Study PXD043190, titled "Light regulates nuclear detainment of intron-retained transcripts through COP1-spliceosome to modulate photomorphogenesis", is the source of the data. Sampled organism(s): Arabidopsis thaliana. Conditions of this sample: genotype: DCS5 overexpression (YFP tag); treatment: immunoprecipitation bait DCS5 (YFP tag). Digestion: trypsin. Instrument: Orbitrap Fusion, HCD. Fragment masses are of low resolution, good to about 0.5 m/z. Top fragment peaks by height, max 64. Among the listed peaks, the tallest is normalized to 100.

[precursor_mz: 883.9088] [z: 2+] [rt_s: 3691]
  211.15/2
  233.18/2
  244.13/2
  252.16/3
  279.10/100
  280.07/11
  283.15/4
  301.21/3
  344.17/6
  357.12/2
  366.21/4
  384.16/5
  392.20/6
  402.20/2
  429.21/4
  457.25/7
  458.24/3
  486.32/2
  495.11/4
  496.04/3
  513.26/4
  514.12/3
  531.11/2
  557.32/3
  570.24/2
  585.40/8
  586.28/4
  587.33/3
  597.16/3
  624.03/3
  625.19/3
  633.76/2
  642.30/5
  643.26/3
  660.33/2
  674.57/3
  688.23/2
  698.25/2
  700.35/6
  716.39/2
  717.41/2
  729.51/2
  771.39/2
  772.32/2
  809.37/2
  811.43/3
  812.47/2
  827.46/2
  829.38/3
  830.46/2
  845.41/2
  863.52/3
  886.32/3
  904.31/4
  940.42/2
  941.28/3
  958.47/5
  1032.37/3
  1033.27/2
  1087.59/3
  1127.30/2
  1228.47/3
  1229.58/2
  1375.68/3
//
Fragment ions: {"y2 +PY": 279.10, "y3 +L": 392.20, "y7": 863.52, "b3 +EGN": 301.21, "b4 +T": 402.20, "b5 +E": 531.11, "b6 +E": 660.33, "b8 +ED": 904.31, "b9 +K": 1032.37, "b11 +PV": 1228.47, "b12 +F": 1375.68, "b3-18": 283.15, "b4-18": 384.16, "b5-18": 513.26, "b6-18": 642.30, "b8-18": 886.32, "b9 M+1": 1033.27, "b11 M+1": 1229.58}
Shortlist:
1) EGNTEEEDKPVFLPY	99%
PTMs: none
Molecular formula: C79H115N17O29
Precursor error: -0.9 ppm
Intensity explained: 51%
Bonds covered: 9 of 14
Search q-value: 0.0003
Residues the ladder does not order: E1-N3, E7-D8, P10-V11, P14-Y15